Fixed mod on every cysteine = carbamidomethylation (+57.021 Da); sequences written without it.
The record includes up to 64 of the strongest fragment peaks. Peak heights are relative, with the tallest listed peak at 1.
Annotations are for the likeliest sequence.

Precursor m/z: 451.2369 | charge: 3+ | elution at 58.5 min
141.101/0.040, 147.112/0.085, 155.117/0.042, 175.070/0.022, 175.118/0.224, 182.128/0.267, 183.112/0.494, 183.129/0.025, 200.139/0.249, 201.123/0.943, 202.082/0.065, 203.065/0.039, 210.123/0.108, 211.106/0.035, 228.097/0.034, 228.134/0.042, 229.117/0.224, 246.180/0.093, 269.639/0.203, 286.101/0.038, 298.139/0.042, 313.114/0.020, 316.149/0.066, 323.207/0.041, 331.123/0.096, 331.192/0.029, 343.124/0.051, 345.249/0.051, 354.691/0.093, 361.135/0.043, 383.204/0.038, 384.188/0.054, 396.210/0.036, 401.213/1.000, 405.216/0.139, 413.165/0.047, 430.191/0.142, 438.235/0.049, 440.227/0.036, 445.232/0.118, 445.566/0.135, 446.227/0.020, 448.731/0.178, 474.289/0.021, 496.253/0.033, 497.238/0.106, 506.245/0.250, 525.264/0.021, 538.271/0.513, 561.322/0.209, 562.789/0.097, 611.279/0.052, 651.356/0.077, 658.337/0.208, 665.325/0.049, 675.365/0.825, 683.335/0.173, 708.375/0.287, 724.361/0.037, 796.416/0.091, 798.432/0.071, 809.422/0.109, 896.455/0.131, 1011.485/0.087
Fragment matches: 175.118 = y1 +R | 401.213 = y3 +PE | 538.271 = y4 +H | 269.639 = y4^2 | 651.356 = y5 +I | 708.375 = y6 +G | 354.691 = y6^2 | 809.422 = y7 +T | 405.216 = y7^2 | 896.455 = y8 +S | 448.731 = y8^2 | 1011.485 = y9 +D | 506.245 = y9^2 | 562.789 = y10^2 +L | 228.134 = b2 +QV | 383.204 = y3-H2O | 384.188 = y3-NH3 | 396.210 = y7-H2O^2 | 497.238 = y9-H2O^2 | 210.123 = b2-H2O | 211.106 = b2-NH3 | 323.207 = b3-H2O | 438.235 = b4-H2O | 525.264 = b5-H2O | 683.335 = b7-H2O | 796.416 = b8-H2O | 200.139 = a2 | 445.232 = prec-H2O^3 | 175.070 = DS-CO internal | 201.123 = LD-CO internal | 203.065 = DS internal | 229.117 = LD internal | 298.139 = LDS-H2O internal | 316.149 = LDS internal | 361.135 = DSTG internal | 445.566 = prec-H2O^3+i
Leading candidate: QVLDSTGIHPER (confidence 0.99)
Modifications: none; Molecular formula: C57H94N18O20; Calculated mass: 1350.6892 Da; Precursor mass error: -0.2 ppm; Matched intensity: 66%; Observed mass: 1350.689 Da; Residues whose order the peaks leave open: Q1-V2, P10-E11

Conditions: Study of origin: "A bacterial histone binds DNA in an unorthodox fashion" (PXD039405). Conditions of this sample: organism: Bdellovibrio bacteriovorus; material: cells; extract: whole cell extract; method: Q Exactive, HCD, 120 min gradient. Cleavage enzyme: trypsin. Fragmentation = HCD.